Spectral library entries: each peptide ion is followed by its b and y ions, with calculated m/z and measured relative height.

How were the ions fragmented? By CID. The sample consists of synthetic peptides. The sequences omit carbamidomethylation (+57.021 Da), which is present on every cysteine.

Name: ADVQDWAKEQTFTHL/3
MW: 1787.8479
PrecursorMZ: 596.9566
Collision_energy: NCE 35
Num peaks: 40
187.071 4 b2
259.142 1 y4^2
269.161 3 y2
286.140 9 b3
309.666 1 y5^2
370.208 6 y3
373.695 2 y6^2
414.198 6 b4
438.217 3 y7^2
457.722 3 b8^2
502.264 30 y8^2
517.277 20 y4
522.243 11 b9^2
529.225 47 b5
537.783 23 y9^2
586.273 20 b10^2
618.325 26 y5
630.822 37 y10^2
636.796 14 b11^2
688.336 99 y11^2
710.331 1 b12^2
715.305 16 b6
746.383 7 y6
752.365 100 y12^2
760.854 1 b13^2
786.342 13 b7
801.899 64 y13^2
829.384 11 b14^2
859.413 14 y14^2
875.426 5 y7
914.437 3 b8
1003.521 1 y8
1043.479 4 b9
1074.558 1 y9
1171.538 1 b10
1260.637 1 y10
1272.585 1 b11
1375.664 1 y11
1419.654 1 b12
1503.723 1 y12

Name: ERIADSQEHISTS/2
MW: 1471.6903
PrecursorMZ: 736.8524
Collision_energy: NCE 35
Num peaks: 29
207.098 1 y2
286.151 1 b2
294.130 1 y3
337.161 1 y6^2
399.235 1 b3
401.190 1 y7^2
407.214 1 y4
465.220 1 b8^2
470.272 2 b4
502.220 1 y9^2
533.749 100 b9^2
544.273 7 y5
585.299 30 b5
590.291 78 b10^2
594.281 1 y11^2
633.807 46 b11^2
672.331 11 b6
673.315 3 y6
684.331 18 b12^2
800.390 7 b7
801.374 4 y7
888.406 18 y8
929.432 25 b8
1003.433 1 y9
1066.491 18 b9
1074.470 1 y10
1179.575 4 b10
1187.554 1 y11
1266.607 1 b11

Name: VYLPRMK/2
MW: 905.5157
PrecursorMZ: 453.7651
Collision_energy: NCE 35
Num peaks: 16
147.113 1 y1
263.139 61 b2
266.157 1 y4^2
278.153 1 y2
315.192 1 b5^2
322.699 21 y5^2
376.223 13 b3
380.712 1 b6^2
404.231 15 y6^2
434.254 2 y3
473.276 1 b4
531.307 100 y4
629.377 1 b5
644.391 79 y5
760.417 3 b6
807.455 8 y6

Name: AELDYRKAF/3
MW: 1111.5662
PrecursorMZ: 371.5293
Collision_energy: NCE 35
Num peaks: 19
166.086 3 y1
183.113 1 y3^2
201.087 17 b2
237.123 1 y2
261.163 1 y4^2
314.171 1 b3
342.695 100 y5^2
374.685 1 b6^2
400.208 4 y6^2
429.198 19 b4
438.732 1 b7^2
456.751 66 y7^2
474.251 2 b8^2
521.272 12 y8^2
521.319 12 y4
684.383 1 y5
748.362 1 b6
799.410 1 y6
912.494 1 y7